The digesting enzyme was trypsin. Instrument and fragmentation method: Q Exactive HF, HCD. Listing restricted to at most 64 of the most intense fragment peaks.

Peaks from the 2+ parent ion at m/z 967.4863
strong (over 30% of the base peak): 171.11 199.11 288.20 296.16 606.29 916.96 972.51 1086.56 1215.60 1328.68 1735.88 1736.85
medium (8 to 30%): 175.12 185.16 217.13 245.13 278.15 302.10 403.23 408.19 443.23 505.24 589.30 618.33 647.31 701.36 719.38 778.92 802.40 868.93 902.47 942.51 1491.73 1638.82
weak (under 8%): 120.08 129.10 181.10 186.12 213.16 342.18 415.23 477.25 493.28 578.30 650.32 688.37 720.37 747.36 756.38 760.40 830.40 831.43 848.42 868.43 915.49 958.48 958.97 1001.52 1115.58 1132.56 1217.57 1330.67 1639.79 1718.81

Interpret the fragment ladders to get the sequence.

Neutral mass 1932.958 Da (precursor m/z 967.4863, 2+).

y series | from C-terminus | start H2O + H+ (19.018):
y1 175.12: +156.10 = R
y2 288.20: +113.08 = L/I
y3 403.23: +115.03 = D
y ion 589.30: +186.07 = a gap that may be W, or A + D, or E + G (this step gives no order)
y ion 688.37: +99.07 = V
y ion 802.40: +114.03 = N
y ion 915.49: +113.09 = L/I
y ion 972.51: +57.02 = G
y ion 1086.56: +114.05 = N
y ion 1215.60: +129.04 = E
y ion 1328.68: +113.08 = L/I
y ion 1491.73: +163.05 = Y
y ion 1638.82: +147.09 = F
y ion 1735.88: +97.06 = P
Final y -> MH+: 198.09 = a gap that may be P + T (this step gives no order)

b-ion series, N-terminus onward, starting at 1.007 (a proton):
b2 199.11: +198.10 = a gap that may be P + T (this step gives no order)
b3 296.16: +97.05 = P
b4 443.23: +147.07 = F
b5 606.29: +163.06 = Y
b6 719.38: +113.09 = L/I
b7 848.42: +129.04 = E
b ion 1132.56: +284.14 = a gap that may be F + H, or Q + R (this step gives no order)

From these steps alone: [198.10 Da]PFYLENGLNV[186.07 Da]DLR. Each L may be isoleucine.

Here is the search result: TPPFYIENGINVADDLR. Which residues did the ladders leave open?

The gap of 198.10 is TP, calculated 198.100.
The gap of 186.07 is AD, calculated 186.064.
Its calculated mass is 1932.958 Da, and the precursor gives 1932.958.

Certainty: 99%
Peak assignments: 175.12 (y1), 288.20 (y2), 403.23 (y3), 589.30 (y5), 688.37 (y6), 802.40 (y7), 915.49 (y8), 972.51 (y9), 1086.56 (y10), 1215.60 (y11), 1328.68 (y12), 1491.73 (y13), 1638.82 (y14), 1735.88 (y15), 868.43 (y15++), 916.96 (y16++), 199.11 (b2), 296.16 (b3), 443.23 (b4), 606.29 (b5), 719.38 (b6), 848.42 (b7), 1132.56 (b10), 181.10 (b2-H2O), 278.15 (b3-H2O), 701.36 (b6-H2O), 830.40 (b7-H2O), 171.11 (a2), 415.23 (a4), 578.30 (a5), 958.48 (p-H2O++), 958.97 (p-NH3++), 217.13 (internal PF-CO), 245.13 (internal PF), 302.10 (internal ADD), 342.18 (internal PPF), 408.19 (internal PFY), 505.24 (internal PPFY), 618.33 (internal PPFYI), 650.32 (internal PFYIE), 120.08 (imm. F), 868.93 (y15++ isotope)